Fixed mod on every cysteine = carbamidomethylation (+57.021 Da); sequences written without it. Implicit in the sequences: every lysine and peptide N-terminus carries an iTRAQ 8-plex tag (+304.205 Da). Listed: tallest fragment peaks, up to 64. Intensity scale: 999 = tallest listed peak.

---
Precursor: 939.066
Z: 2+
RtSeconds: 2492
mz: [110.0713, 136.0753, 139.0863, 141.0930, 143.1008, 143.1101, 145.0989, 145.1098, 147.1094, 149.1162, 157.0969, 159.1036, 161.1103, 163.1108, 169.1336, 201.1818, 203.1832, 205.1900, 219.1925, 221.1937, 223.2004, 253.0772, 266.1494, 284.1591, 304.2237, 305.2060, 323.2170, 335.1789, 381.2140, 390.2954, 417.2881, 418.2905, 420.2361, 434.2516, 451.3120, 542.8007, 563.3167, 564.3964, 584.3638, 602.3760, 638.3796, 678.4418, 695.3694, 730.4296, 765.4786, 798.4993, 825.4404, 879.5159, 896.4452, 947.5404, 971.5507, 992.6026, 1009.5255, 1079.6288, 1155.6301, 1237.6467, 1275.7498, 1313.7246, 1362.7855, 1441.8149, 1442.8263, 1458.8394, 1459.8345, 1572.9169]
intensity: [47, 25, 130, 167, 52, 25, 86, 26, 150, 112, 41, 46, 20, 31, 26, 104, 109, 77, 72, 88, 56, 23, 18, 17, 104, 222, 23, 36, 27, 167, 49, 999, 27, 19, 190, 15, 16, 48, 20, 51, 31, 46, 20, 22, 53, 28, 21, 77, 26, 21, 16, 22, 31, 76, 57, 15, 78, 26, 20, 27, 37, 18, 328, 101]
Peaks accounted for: 451.31 = y1 +K; 564.40 = y2 +I; 678.44 = y3 +N; 765.48 = y4 +S; 879.52 = y5 +N; 992.60 = y6 +L; 1079.63 = y7 +S; 1275.75 = y9 +PV; 638.38 = y9²⁺; 1362.79 = y10 +S; 1459.83 = y11 +P; 730.43 = y11²⁺; 418.29 = b1 +L; 602.38 = b3 +PS; 798.50 = b5 +PV; 1313.72 = b10; 1441.81 = y11-H2O; 1442.83 = y11-NH3; 584.36 = b3-H2O; 390.30 = a1; 266.15 = internal SPV-H2O; 284.16 = internal SPV; 381.21 = internal PSPV
Candidate peptides: {"LPSPVSLNSNIK": "99%"}
Elemental formula: C70[13C]14H145N21[15N]2O24 | Calculated mass: 1876.1243 Da | Share of listed intensity explained: 51% | Neutral mass: 1876.117 Da | Stretches of unproven order: P4-V5

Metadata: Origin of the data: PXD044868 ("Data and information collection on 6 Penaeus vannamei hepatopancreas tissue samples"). Sample organism: Penaeus vannamei. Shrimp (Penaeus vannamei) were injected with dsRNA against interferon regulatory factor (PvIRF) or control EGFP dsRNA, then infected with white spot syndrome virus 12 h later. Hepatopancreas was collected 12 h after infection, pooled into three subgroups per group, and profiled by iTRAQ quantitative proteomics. Sample details: material: hepatopancreas; treatment: white spot syndrome virus infection; time: 12 h post infection. Cleavage enzyme: trypsin. Instrument = Q Exactive HF.